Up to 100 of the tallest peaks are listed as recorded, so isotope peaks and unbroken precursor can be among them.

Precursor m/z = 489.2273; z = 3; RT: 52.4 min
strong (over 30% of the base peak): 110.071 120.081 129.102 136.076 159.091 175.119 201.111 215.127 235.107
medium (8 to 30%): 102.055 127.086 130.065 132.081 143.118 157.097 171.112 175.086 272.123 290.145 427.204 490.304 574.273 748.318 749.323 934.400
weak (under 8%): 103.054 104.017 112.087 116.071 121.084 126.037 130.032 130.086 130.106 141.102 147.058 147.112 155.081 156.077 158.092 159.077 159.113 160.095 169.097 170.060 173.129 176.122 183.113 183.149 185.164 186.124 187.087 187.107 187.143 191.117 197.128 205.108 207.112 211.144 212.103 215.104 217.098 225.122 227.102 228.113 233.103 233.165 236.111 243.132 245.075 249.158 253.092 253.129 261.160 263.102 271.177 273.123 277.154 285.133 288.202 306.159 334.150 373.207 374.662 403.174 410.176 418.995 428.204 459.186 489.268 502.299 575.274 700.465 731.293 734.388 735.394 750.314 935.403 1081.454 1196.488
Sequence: LGVDFWC(+71.04)FHDR, 90%
Formula: C68H92N18O17S; Share of listed intensity explained: 59%; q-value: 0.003; Neutral mass: 1464.660 Da; Residues whose order the peaks leave open: L1-G2
Peak annotations: 120.081 is imm F; 175.119 is y1+; 159.091 is imm W; 129.102 is internal-GV-CO; 110.071 is imm H; 235.107 is internal-DF-CO; 748.318 is y5+; 157.097 is internal-GV; 272.123 is internal-GVD; 934.400 is y6+; 574.273 is y4+; 749.323 is y5+ iso1; 143.118 is a2+; 427.204 is y3+; 290.145 is y2+; 171.112 is b2+; 935.403 is y6+ iso1; 253.092 is internal-HD; 459.186 is y6-NH3++; 285.133 is internal-FH; 121.084 is imm F iso1; 158.092 is y1-NH3+; 263.102 is internal-DF; 410.176 is y3-NH3+; 160.095 is imm W iso1; 187.107 is internal-VD-CO; 1196.488 is y8+; 575.274 is y4+ iso1; 112.087 is imm R-NH3; 176.122 is y1+ iso1; 428.204 is y3+ iso1; 215.104 is internal-VD; 374.662 is y5++; 731.293 is y5-NH3+; 1081.454 is y7+; 236.111 is internal-DF-CO iso1

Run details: Protease used: trypsin. The spectra were recorded with HCD fragmentation.